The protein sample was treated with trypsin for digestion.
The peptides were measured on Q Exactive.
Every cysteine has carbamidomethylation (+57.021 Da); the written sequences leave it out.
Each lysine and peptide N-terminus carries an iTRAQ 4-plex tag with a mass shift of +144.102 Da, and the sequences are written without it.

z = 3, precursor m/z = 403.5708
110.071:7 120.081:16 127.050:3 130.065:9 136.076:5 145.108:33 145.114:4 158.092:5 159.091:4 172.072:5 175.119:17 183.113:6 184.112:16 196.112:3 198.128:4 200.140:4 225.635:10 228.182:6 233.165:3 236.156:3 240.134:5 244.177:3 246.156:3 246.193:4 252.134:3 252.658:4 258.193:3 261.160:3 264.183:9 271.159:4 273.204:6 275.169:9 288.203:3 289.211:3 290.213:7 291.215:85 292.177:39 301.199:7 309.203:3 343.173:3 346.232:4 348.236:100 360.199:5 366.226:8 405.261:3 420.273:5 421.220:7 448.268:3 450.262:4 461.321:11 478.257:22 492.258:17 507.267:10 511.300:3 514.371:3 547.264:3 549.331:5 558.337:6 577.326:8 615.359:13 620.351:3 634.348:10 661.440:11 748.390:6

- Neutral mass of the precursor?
  (m/z − 1.00728) × 3 = 1207.691 Da.

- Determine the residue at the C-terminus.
  Lysine (K).

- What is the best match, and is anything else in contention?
  FWVGNLGK
Probability correct: 99%

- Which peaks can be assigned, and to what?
  120.081 F immonium | 145.108 intact tag | 159.091 W immonium | 172.072 int GN | 264.183 a1 | 273.204 y1-H2O | 291.215 y1 | 292.177 b1 | 348.236 y2 | 366.226 y6 2+ | 450.262 a2 | 461.321 y3 | 478.257 b2 | 549.331 a3 | 558.337 y4-NH3 | 577.326 b3 | 615.359 y5-NH3 | 634.348 b4 | 748.390 b5

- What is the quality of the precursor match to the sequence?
  Calculated m/z: 403.5725; error: -4.2 ppm.

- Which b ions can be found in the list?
  b1, b2, b3, b4 and b5.